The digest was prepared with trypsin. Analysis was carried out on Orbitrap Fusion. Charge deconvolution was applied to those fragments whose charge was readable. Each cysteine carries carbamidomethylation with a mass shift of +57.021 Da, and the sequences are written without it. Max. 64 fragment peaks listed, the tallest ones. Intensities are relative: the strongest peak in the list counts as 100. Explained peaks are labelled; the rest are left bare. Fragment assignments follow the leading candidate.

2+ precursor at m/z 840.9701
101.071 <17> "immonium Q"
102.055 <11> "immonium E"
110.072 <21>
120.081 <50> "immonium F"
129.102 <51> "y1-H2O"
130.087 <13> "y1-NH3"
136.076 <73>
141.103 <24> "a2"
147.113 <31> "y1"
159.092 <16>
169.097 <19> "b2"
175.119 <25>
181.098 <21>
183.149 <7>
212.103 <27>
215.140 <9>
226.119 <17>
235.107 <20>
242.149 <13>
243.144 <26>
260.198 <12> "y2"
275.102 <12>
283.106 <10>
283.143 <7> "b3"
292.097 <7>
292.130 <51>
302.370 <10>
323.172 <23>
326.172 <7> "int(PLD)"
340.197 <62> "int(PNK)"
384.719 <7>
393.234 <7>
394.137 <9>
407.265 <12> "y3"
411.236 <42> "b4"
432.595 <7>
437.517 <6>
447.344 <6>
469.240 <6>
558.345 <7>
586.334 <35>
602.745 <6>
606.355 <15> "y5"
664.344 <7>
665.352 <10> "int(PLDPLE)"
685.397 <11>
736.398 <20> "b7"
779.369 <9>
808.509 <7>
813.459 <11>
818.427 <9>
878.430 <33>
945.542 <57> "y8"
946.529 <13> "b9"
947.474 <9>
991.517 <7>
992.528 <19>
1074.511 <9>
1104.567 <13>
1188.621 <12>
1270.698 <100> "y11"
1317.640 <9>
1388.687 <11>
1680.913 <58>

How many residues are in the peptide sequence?
15 residues.

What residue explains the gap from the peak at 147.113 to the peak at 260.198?
The interval measures 113.085 and matches leucine or isoleucine (L/I), residue mass 113.084.

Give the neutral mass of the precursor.
Computed: 1679.926 Da. Method: (m/z − 1.00728) × 2.

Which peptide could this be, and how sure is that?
{"APNKPLDPLEAQFLK": "almost certain"}

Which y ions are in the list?
y1, y2, y3, y5, y8 and y11.

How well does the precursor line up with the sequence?
The calculated m/z comes out at 840.9696, for an error of +0.6 ppm.

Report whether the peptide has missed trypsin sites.
Zero missed sites.